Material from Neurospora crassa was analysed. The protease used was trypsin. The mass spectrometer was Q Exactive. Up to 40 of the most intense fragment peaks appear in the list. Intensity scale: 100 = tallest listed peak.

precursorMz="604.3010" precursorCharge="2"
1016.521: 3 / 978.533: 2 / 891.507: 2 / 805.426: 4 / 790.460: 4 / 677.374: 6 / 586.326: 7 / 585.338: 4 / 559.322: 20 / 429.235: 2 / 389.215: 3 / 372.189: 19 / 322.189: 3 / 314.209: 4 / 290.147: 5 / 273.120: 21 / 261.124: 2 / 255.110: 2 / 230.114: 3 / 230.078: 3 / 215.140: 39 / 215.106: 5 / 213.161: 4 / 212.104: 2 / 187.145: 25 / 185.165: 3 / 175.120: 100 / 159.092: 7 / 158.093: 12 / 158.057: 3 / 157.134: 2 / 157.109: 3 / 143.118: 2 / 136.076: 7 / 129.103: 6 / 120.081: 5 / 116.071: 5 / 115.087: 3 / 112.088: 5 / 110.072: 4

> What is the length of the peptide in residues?
A total of 10 residues.

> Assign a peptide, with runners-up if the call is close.
DNSTINQLFR
How sure: 0.90

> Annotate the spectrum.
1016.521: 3 [?] / 978.533: 2 [y8] / 891.507: 2 [y7] / 805.426: 4 [?] / 790.460: 4 [y6] / 677.374: 6 [y5] / 586.326: 7 [?] / 585.338: 4 [?] / 559.322: 20 [?] / 429.235: 2 [?] / 389.215: 3 [?] / 372.189: 19 [?] / 322.189: 3 [y2] / 314.209: 4 [?] / 290.147: 5 [?] / 273.120: 21 [?] / 261.124: 2 [?] / 255.110: 2 [?] / 230.114: 3 [?] / 230.078: 3 [b2] / 215.140: 39 [?] / 215.106: 5 [?] / 213.161: 4 [?] / 212.104: 2 [?] / 187.145: 25 [?] / 185.165: 3 [?] / 175.120: 100 [y1] / 159.092: 7 [?] / 158.093: 12 [y1-NH3] / 158.057: 3 [?] / 157.134: 2 [?] / 157.109: 3 [y1-H2O] / 143.118: 2 [?] / 136.076: 7 [?] / 129.103: 6 [?] / 120.081: 5 [immonium F] / 116.071: 5 [?] / 115.087: 3 [?] / 112.088: 5 [immonium R-NH3] / 110.072: 4 [?]

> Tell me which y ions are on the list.
y1, y2, y5, y6, y7 and y8.

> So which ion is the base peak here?
The peak at m/z 175.120 is the ion y1, which here means the last residue (R), charge 1+.